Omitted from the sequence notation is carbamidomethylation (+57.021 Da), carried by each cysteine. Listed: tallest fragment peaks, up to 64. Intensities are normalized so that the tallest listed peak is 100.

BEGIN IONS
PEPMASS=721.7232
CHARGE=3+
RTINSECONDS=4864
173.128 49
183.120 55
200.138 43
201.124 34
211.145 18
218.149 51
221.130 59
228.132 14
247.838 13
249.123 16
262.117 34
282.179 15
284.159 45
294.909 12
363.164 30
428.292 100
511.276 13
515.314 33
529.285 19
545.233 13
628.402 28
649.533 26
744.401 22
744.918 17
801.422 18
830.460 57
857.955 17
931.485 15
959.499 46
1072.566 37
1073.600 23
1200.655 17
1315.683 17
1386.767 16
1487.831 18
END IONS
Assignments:
y2 218.149
y4 428.292
y5 515.314
y6 628.402
y8 830.460
y9 959.499
y13 1386.767
y14²⁺ 744.401
y16²⁺ 857.955
y17²⁺ 931.485
b2 201.124
y2-H2O 200.138
b3-H2O 284.159
b12-H2O 1315.683
a2 173.128
internal PL 211.145
internal TF-CO 221.130
internal NI 228.132
internal TF 249.123
internal FN 262.117
internal PLA 282.179
internal TFN 363.164
Suggested sequence: VTTFNITADKLESDLSPLAK [0.99]
Formula: C96H159N23O33
Calculated mass: 2162.1471 Da
Error: +0.3 ppm
Intensity explained: 73%
Bond coverage: 11 of 19
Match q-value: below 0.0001
Species: Streptococcus pneumoniae
Precursor neutral mass: 2162.148 Da

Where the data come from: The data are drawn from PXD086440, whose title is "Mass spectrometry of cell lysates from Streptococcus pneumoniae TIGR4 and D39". Species in the dataset: Streptococcus pneumoniae TIGR4 and Streptococcus pneumoniae D39. Experimental condition: strain: TIGR4; genotype: wild type; material: cell lysate; extract: size-exclusion fractions 4-5, >10 kDa, SDS-PAGE band. The digesting enzyme was trypsin. Data acquired on Q Exactive HF.